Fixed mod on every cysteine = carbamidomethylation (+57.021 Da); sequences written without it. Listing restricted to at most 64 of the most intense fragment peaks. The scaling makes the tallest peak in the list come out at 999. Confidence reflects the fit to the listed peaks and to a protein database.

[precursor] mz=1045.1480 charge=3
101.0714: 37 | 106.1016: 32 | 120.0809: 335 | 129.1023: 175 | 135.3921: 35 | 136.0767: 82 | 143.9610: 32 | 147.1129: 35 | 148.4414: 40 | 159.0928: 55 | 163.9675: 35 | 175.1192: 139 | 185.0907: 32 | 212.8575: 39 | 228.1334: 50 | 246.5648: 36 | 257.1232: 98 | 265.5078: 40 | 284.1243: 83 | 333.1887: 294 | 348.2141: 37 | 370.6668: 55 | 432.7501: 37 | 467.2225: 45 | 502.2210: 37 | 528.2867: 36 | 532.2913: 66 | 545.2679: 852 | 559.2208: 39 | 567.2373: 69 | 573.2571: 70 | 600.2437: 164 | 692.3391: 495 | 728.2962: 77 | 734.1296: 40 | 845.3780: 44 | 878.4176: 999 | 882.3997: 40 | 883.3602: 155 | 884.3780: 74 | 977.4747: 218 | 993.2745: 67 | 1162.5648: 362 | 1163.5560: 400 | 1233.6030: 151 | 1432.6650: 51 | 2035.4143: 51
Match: CK(fo)PADPADPTSSEAFVAQAGQVWFPDSAR - very low, 20%; else (fo)-CKPADPADPTSSEAFVAQAGQVWFPDSAR - very low, 15%
Observed mass: 3132.422 Da
Fragment annotation under the best match: 101.0714 = imm Q; 120.0809 = imm F; 159.0928 = imm W; 175.1192 = y1; 228.1334 = internal QV; 257.1232 = internal QAG; 284.1243 = internal PAD; 333.1887 = y3; 545.2679 = y5; 567.2373 = internal PADPAD; 600.2437 = b5; 692.3391 = y6; 878.4176 = y7; 883.3602 = b8; 977.4747 = y8; 1162.5648 = y10; 1233.6030 = y11

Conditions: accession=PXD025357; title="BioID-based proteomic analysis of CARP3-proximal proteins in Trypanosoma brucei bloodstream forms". The sample was sourced from Trypanosoma brucei. Sample conditions: material: cells; time: bloodstream form. The digesting enzyme was trypsin. MS instrument: Q Exactive. The software merged each recognised isotope cluster into one peak at charge 1.